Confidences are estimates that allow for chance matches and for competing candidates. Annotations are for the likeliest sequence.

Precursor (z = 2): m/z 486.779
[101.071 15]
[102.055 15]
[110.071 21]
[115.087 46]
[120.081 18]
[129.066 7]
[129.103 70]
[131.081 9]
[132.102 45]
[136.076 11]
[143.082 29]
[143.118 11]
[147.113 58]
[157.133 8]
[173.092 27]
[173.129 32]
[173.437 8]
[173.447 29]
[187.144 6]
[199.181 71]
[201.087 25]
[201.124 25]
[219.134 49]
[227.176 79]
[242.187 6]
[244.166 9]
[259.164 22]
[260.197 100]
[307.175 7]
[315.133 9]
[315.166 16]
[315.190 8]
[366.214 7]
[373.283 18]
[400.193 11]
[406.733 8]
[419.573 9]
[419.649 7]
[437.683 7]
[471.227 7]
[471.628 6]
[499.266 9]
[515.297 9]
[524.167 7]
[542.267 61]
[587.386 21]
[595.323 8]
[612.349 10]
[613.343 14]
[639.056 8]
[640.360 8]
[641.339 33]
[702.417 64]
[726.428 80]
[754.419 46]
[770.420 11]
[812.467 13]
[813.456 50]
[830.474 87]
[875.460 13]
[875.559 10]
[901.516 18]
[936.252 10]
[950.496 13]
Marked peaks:
- y1 +L, 132.102
- y2 +S, 219.134
- y5 +RVL, 587.386
- y6 +D, 702.417
- y7 +Q, 830.474
- y8 +A, 901.516
- b2 +AA, 143.082
- b5 +QDR, 542.267
- b6 +V, 641.339
- b7 +L, 754.419
- y2-H2O, 201.124
- y7-H2O, 812.467
- y7-NH3, 813.456
- y7-H2O^2, 406.733
- a2, 115.087
- a6, 613.343
- a7, 726.428
- internal QDR, 400.193
- internal QDRV, 499.266
- imm. Q, 101.071
Match: AAQDRVLSL, 99%
PTMs: none
Molecular formula: C41H73N13O14
Share of listed intensity explained: 46%
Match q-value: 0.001
Observed mass: 971.543 Da

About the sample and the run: Derived from Homo sapiens. No enzymatic digestion preceded the measurement of these peptides. Mass spectrometer used: Orbitrap Fusion.